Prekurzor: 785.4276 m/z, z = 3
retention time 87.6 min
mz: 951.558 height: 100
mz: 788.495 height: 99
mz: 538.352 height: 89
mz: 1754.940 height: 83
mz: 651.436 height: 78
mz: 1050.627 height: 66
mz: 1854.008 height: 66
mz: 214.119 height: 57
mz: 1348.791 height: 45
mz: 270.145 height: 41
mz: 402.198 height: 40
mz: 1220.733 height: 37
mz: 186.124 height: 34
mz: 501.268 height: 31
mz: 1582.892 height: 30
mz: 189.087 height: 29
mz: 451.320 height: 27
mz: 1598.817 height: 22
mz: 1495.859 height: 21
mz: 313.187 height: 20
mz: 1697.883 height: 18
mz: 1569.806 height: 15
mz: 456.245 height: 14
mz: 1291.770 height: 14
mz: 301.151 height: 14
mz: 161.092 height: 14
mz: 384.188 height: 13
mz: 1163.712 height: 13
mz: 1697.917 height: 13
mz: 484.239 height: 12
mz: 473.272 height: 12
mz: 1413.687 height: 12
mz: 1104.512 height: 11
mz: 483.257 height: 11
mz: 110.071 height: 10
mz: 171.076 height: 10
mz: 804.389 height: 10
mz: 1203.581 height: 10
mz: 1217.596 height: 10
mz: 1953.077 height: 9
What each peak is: y5+ at 951.558, y4+ at 788.495, y2+ at 538.352, y14+ at 1754.940, y3+ at 651.436, y6+ at 1050.627, y15+ at 1854.008, int(VN) at 214.119, y10+ at 1348.791, b3-H2O+ at 270.145, b4+ at 402.198, y8+ at 1220.733, int(VN-CO) at 186.124, b5+ at 501.268, y12+ at 1582.892, b2+ at 189.087, y1+ at 451.320, y11+ at 1495.859, int(VNV) at 313.187, y9+ at 1291.770, int(SVN) at 301.151, a2+ at 161.092, b4-H2O+ at 384.188, y7+ at 1163.712, y13+ at 1697.917, b5-NH3+ at 484.239, a5+ at 473.272, b5-H2O+ at 483.257, imm. H at 110.071, b2-H2O+ at 171.076, y16+ at 1953.077
Top hit: TSVNVVGDSFGAGIVYHLSK[+304.2071]
Posterior probability: 0.99
Runners-up: none found
Monoisotopic mass: 2353.2603 Da
Intensity explained: 90%

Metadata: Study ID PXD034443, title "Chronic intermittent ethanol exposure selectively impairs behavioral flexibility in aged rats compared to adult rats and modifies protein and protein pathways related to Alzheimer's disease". The specimen is from Rattus norvegicus. Enzymatic digestion was performed using trypsin. Measured on Q Exactive HF.